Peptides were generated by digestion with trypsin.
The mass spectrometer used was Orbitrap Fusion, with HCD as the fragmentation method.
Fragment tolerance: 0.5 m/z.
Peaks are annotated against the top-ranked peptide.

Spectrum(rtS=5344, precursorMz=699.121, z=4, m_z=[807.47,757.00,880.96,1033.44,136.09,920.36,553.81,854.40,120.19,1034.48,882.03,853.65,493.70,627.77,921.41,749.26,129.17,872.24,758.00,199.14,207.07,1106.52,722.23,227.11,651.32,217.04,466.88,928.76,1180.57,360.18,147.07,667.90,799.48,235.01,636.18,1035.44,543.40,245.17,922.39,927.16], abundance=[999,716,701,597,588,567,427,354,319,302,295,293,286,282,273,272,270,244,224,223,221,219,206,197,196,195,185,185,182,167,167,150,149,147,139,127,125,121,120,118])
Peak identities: y15++ (807.47) | y14++ (757.00) | y16++ (880.96) | b9+ (1033.44) | Y immonium (136.09) | b8+ (920.36) | F immonium (120.19) | b9+ isotope (1034.48) | y9++ (493.70) | b8+ isotope (921.41) | y1-H2O+ (129.17) | a2+ (207.07) | y12++ (651.32) | b2-H2O+ (217.04) | y13+++ (466.88) | b10+ (1180.57) | y4+ (360.18) | y1+ (147.07) | b2+ (235.01) | y10++ (543.40) | y5++ (245.17)
Interpretation: YAGERVMLLFTNPTDVERLVEGGVK, weak, 50% / YAGERVMLLFTNPTDVERIVEGGVK, weak, 50%
Mass alone cannot separate the I and L versions.